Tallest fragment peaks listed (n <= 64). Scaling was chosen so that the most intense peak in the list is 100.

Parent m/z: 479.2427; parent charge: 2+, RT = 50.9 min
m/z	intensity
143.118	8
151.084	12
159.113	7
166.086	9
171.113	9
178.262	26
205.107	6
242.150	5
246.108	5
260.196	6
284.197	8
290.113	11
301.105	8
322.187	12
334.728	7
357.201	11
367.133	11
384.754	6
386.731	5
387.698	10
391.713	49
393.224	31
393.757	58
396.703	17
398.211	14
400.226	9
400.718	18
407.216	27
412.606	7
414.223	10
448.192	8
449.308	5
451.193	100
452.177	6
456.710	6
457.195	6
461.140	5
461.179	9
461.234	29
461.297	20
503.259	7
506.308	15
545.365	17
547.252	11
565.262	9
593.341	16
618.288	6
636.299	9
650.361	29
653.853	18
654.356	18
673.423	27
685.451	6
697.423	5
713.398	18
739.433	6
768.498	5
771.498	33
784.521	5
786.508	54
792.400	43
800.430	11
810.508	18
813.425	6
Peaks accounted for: 166.09 = y1+ | 322.19 = y2+ | 393.22 = y3+ | 506.31 = y4+ | 593.34 = y5+ | 650.36 = y6+ | 813.43 = y7+ | 407.22 = y7++ | 452.18 = b5+ | 565.26 = b6+ | 636.30 = b7+ | 792.40 = b8+ | 396.70 = b8++ | 398.21 = y7-H2O++ | 290.11 = b3-H2O+ | 547.25 = b6-H2O+ | 618.29 = b7-H2O+ | 387.70 = b8-H2O++
Possible peptides:
1. GSYGSLARF - 99%
Theoretical neutral mass: 956.4716 Da; Error: -0.8 ppm; Backbone bonds with an ion: 7 of 8; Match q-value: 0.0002; Protein: Proteasome subunit beta type-4 (PSMB4, P28070); Protein positions: 73-81; Species: Homo sapiens; Measured neutral mass: 956.471 Da; Stretches of unproven order: G1-S2

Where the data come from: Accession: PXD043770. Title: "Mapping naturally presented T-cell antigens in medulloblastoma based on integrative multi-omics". This one is from Homo sapiens. Sample details: material: brain tumor tissue; clinical group: medulloblastoma; extract: HLA class I immunoprecipitation (W6/32). Digestion: none; peptides measured without protease treatment. MS instrument: Orbitrap Fusion Lumos | fragmentation: CID.